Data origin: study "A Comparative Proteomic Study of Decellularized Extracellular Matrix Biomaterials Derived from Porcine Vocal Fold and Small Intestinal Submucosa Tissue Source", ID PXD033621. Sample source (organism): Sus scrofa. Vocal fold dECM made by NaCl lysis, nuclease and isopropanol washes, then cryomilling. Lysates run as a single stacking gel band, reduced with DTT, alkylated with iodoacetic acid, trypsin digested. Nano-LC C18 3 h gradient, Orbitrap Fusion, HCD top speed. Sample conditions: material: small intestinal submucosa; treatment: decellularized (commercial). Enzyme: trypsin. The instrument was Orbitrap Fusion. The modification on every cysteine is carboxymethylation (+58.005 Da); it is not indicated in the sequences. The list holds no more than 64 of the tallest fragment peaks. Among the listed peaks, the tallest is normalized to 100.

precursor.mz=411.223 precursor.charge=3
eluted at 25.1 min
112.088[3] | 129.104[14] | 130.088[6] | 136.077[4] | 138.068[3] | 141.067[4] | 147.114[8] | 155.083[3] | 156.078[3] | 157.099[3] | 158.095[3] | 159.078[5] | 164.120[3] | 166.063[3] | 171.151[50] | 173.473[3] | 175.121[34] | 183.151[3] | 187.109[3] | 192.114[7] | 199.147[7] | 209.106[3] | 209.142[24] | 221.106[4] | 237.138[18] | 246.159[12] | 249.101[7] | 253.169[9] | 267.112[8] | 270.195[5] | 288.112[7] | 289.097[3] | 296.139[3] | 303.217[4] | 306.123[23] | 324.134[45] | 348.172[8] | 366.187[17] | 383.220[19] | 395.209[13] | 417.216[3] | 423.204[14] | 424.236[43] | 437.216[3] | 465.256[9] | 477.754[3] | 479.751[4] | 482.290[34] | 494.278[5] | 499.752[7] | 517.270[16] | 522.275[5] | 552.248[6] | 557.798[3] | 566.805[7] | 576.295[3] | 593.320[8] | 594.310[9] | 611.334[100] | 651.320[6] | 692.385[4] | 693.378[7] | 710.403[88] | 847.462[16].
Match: VVGEHVEVHAR
Assignment confidence: high
Elemental formula: C53H86N18O16
Calculated mass: 1230.6469 Da
Matched intensity: 79%
Cleavages seen: 9 of 10
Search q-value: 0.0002
Observed mass: 1230.647 Da
Peak identities: 112.09 Imm-R-NH3 | 129.10 VG-CO internal | 157.10 VG internal | 158.10 y1-NH3 | 171.15 a2 | 175.12 y1 | 192.11 y3²⁺ | 199.15 b2 | 209.11 HA internal | 209.14 HV-CO internal | 237.14 HV internal | 246.16 y2 | 249.10 EH-H2O internal | 267.11 EH internal | 306.12 GEH-H2O internal | 324.13 GEH internal | 383.22 y3 | 423.20 VGEH internal | 424.24 y7²⁺ | 479.75 y8-H2O²⁺ | 482.29 y4 | 494.28 a5 | 517.27 y9²⁺ | 522.28 b5 | 557.80 y10-H2O²⁺ | 566.81 y10²⁺ | 593.32 y5-H2O | 594.31 y5-NH3 | 611.33 y5 | 693.38 y6-NH3 | 710.40 y6 | 847.46 y7